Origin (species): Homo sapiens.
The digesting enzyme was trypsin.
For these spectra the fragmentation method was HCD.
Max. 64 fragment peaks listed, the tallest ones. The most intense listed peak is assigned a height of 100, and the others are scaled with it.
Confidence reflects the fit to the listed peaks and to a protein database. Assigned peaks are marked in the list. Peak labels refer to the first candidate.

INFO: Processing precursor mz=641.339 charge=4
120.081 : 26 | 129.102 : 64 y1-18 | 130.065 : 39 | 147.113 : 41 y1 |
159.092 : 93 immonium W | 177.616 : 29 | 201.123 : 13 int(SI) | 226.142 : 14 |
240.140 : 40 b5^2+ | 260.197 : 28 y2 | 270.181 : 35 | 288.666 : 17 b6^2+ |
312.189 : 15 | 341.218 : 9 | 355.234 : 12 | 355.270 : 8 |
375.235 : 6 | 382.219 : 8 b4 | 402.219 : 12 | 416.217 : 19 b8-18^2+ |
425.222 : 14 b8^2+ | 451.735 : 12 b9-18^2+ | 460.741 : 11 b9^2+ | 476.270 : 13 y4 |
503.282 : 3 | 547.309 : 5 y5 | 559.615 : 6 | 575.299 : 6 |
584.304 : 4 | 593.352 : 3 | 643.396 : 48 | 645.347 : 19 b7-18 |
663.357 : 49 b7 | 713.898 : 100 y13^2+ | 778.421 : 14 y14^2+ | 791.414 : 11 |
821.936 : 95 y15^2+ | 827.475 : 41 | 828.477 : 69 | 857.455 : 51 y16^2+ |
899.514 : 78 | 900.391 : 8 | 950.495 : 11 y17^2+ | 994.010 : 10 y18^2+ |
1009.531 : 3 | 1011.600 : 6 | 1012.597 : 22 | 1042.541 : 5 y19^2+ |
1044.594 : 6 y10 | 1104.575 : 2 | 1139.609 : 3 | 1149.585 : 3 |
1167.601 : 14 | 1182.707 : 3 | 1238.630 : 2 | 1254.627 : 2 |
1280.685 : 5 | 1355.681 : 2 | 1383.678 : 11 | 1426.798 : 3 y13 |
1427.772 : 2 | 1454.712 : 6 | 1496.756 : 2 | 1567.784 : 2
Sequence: GR[+14.0157]GPPPSWASEPERPSILSASELK (85%)
Mods: methylation on R2; Molecular formula: C113H180N32O36; Calculated mass: 2561.3238 Da; Explained intensity: 56%; Protein: Protein PRRC2C (PRRC2C, Q9Y520); Species: Homo sapiens; Measured neutral mass: 2561.327 Da; Residues the ladder does not order: G1-P4, P12-R14, P15-S19, S21-E22